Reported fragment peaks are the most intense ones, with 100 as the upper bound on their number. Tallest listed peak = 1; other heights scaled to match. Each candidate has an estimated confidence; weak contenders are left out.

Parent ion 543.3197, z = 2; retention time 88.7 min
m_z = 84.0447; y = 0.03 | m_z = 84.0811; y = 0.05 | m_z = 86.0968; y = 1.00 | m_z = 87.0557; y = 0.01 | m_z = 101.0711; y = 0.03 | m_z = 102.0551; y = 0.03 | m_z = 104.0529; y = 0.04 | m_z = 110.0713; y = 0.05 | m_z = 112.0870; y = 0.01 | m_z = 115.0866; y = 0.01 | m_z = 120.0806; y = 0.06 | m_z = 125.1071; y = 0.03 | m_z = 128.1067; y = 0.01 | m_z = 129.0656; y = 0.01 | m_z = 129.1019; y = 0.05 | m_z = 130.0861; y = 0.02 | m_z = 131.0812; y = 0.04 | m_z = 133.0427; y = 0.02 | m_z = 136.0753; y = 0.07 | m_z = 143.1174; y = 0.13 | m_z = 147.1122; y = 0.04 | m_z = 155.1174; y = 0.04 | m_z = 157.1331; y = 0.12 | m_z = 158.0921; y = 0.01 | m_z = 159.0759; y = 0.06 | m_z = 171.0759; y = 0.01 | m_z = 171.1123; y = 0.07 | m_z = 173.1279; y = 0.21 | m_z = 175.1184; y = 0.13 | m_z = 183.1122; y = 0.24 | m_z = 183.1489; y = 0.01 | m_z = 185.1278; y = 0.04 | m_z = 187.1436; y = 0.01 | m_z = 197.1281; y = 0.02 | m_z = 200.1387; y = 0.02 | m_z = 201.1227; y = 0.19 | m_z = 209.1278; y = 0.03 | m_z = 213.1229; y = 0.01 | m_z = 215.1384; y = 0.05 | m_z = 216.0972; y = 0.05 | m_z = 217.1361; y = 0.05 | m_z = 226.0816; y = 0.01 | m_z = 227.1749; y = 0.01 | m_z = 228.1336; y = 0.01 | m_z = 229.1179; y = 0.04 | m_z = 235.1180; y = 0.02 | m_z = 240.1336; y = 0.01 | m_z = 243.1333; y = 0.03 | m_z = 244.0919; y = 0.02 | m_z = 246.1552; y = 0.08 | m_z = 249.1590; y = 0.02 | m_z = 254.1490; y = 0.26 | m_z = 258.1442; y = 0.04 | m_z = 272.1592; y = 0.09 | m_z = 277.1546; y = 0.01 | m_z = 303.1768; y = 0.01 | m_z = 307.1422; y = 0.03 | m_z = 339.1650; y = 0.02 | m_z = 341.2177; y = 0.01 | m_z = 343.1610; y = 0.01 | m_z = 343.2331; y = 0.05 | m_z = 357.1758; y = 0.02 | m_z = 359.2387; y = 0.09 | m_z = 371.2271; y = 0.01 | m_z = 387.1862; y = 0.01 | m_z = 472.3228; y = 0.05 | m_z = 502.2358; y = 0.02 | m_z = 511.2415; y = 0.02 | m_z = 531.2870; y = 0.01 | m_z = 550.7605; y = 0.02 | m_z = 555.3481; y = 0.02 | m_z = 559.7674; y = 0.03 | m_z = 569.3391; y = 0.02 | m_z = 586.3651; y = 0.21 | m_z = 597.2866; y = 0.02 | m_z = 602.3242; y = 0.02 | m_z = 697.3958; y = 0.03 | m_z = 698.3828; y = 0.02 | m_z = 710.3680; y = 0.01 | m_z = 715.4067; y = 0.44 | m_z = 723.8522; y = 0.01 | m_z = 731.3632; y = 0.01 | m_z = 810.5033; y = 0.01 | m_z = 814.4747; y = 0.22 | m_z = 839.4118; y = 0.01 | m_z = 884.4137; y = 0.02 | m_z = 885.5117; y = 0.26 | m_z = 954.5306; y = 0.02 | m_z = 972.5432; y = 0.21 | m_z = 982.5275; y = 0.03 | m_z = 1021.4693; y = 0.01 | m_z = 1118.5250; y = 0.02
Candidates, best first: {"LSAVENLLAR": 0.99}
Modifications: none | Explained intensity: 81% | Bond coverage: 9 of 9 | Protein: Ecm29 proteasome adaptor and scaffold (ECPAS, A0A671YEI5) | Residues: 834-843 | Protein's organism: Sparus aurata
Peak assignments: immonium L/I at 86.0968 | y6 at 715.4067 | y8 at 885.5117 | b3-H2O at 254.1490 | b2-H2O at 183.1122 | y7 at 814.4747 | a2 at 173.1279 | y9 at 972.5432 | y5 at 586.3651 | b2 at 201.1227 | internal-AV-CO at 143.1174 | y1 at 175.1184 | internal-LA-CO at 157.1331 | b3 at 272.1592 | y3 at 359.2387 | y2 at 246.1552 | internal-AV at 171.1123 | internal-SA at 159.0759 | internal-EN-CO at 216.0972 | y4 at 472.3228 | a4 at 343.2331 | internal-LA at 185.1278 | internal-VE at 229.1179 | internal-SAV at 258.1442 | internal-SA-CO at 131.0812 | immonium E-H2O at 84.0447 | immonium E at 102.0551 | y6-H2O at 697.3958 | y6-NH3 at 698.3828 | internal-EN at 244.0919 | y9-H2O at 954.5306 | b6-NH3 at 597.2866 | internal-NL-CO at 200.1387 | internal-ENL-H2O at 339.1650 | y5-NH3 at 569.3391 | internal-ENL at 357.1758 | b4 at 371.2271 | internal-VEN at 343.1610 | y1-NH3 at 158.0921 | internal-NL at 228.1336 | immonium N at 87.0557 | internal-NLL at 341.2177 | immonium R-NH3 at 112.0870 | internal-EN-H2O at 226.0816 | internal-SAV-H2O at 240.1336 | internal-LL at 227.1749 | internal-SAVE at 387.1862 | b7-NH3 at 710.3680

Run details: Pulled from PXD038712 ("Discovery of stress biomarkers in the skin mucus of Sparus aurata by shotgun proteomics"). Taxon: Sparus aurata. Sample conditions: material: skin mucus; treatment: repeated net-handling. Enzyme used for proteolysis: trypsin. Instrument used: Q Exactive.